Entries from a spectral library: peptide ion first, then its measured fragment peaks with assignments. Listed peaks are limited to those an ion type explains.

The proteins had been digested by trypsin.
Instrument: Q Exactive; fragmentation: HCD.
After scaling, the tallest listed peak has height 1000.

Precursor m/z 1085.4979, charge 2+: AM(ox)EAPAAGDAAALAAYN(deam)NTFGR
* 1822.864 -> 43 (y19)
* 1751.833 -> 1000 (y18)
* 1733.827 -> 36 (y18-H2O)
* 1654.783 -> 81 (y17)
* 1583.745 -> 266 (y16)
* 1512.706 -> 516 (y15)
* 1455.683 -> 111 (y14)
* 1340.658 -> 237 (y13)
* 1298.609 -> 35 (b15)
* 1269.621 -> 234 (y12)
* 1227.569 -> 61 (b14)
* 1198.583 -> 348 (y11)
* 1156.532 -> 84 (b13)
* 1127.547 -> 365 (y10)
* 1043.445 -> 93 (b12)
* 1014.463 -> 584 (y9)
* 972.407 -> 100 (b11)
* 943.426 -> 484 (y8)
* 911.939 -> 76 (y19 2+)
* 901.369 -> 80 (b10)
* 876.420 -> 508 (y18 2+)
* 872.388 -> 380 (y7)
* 830.336 -> 52 (b9)
* 715.305 -> 53 (b8)
* 709.325 -> 474 (y6)
* 658.286 -> 266 (b7)
* 630.290 -> 47 (a7)
* 594.298 -> 648 (y5)
* 587.248 -> 146 (b6)
* 523.250 -> 36 (b6-CH4SO)
* 516.212 -> 51 (b5)
* 483.218 -> 87 (PAAGDA internal)
* 480.256 -> 91 (y4)
* 445.175 -> 85 (M(ox)EAP internal)
* 419.159 -> 497 (b4)
* 412.182 -> 188 (PAAGD internal)
* 391.164 -> 80 (a4)
* 379.208 -> 54 (y3)
* 355.161 -> 237 (b4-CH4SO)
* 348.122 -> 643 (b3)
* 330.111 -> 56 (b3-H2O)
* 284.124 -> 71 (b3-CH4SO)
* 277.085 -> 61 (M(ox)E internal)
* 240.134 -> 69 (APA internal)
* 232.140 -> 87 (y2)
* 219.079 -> 366 (b2)
* 175.119 -> 45 (y1)
* 169.097 -> 39 (AP internal)
* 155.081 -> 57 (b2-CH4SO)
Match confidence: 98%